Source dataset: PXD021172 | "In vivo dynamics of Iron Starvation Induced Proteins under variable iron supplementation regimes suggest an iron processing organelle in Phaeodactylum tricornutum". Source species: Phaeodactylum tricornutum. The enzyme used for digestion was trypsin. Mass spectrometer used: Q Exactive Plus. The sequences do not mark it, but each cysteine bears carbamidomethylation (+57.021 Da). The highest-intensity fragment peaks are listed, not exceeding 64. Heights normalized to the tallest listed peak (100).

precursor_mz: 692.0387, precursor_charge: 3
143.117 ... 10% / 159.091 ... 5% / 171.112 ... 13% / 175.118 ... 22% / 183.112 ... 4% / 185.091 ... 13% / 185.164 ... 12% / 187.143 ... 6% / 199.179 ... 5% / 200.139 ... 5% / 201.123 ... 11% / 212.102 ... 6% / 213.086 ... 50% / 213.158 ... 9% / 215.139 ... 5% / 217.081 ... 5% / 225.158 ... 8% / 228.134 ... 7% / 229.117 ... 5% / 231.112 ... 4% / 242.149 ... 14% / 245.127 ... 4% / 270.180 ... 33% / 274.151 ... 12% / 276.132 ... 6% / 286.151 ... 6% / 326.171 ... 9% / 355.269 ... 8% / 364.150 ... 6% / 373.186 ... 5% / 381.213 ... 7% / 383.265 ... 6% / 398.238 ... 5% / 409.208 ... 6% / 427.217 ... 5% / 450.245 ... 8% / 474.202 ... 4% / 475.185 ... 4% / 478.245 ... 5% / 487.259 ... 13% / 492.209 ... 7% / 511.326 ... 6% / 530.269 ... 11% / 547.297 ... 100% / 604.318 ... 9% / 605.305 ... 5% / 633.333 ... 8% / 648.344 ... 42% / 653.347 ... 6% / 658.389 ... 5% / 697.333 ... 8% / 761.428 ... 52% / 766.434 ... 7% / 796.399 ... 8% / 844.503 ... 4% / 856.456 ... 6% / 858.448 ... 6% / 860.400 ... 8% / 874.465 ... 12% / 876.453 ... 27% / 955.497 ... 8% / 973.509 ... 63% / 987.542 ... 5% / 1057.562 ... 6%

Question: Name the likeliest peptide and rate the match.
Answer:
#1 LGVIQFTDLNPDLTPFQR (high, 99%)

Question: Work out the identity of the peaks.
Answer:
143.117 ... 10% a2 / 159.091 ... 5% ? / 171.112 ... 13% b2 / 175.118 ... 22% y1 / 183.112 ... 4% ? / 185.091 ... 13% int PD-CO / 185.164 ... 12% int VI-CO / 187.143 ... 6% int LT-CO / 199.179 ... 5% ? / 200.139 ... 5% int LN-CO / 201.123 ... 11% int DL-CO / 212.102 ... 6% int NP / 213.086 ... 50% int PD / 213.158 ... 9% int VI / 215.139 ... 5% int LT / 217.081 ... 5% int TD / 225.158 ... 8% ? / 228.134 ... 7% int LN / 229.117 ... 5% int DL / 231.112 ... 4% ? / 242.149 ... 14% int IQ / 245.127 ... 4% int PF / 270.180 ... 33% b3 / 274.151 ... 12% y4 2+ / 276.132 ... 6% int QF / 286.151 ... 6% y2-NH3 / 326.171 ... 9% int PDL / 355.269 ... 8% a4 / 364.150 ... 6% int FTD / 373.186 ... 5% int PFQ / 381.213 ... 7% ? / 383.265 ... 6% b4 / 398.238 ... 5% int GVIQ / 409.208 ... 6% ? / 427.217 ... 5% int PDLT / 450.245 ... 8% y3 / 474.202 ... 4% ? / 475.185 ... 4% ? / 478.245 ... 5% ? / 487.259 ... 13% y8 2+ / 492.209 ... 7% int QFTD / 511.326 ... 6% b5 / 530.269 ... 11% y4-NH3 / 547.297 ... 100% y4 / 604.318 ... 9% ? / 605.305 ... 5% ? / 633.333 ... 8% ? / 648.344 ... 42% y5 / 653.347 ... 6% ? / 658.389 ... 5% b6 / 697.333 ... 8% ? / 761.428 ... 52% y6 / 766.434 ... 7% ? / 796.399 ... 8% ? / 844.503 ... 4% ? / 856.456 ... 6% b8-H2O / 858.448 ... 6% y7-H2O / 860.400 ... 8% ? / 874.465 ... 12% b8 / 876.453 ... 27% y7 / 955.497 ... 8% y8-H2O / 973.509 ... 63% y8 / 987.542 ... 5% b9 / 1057.562 ... 6% ?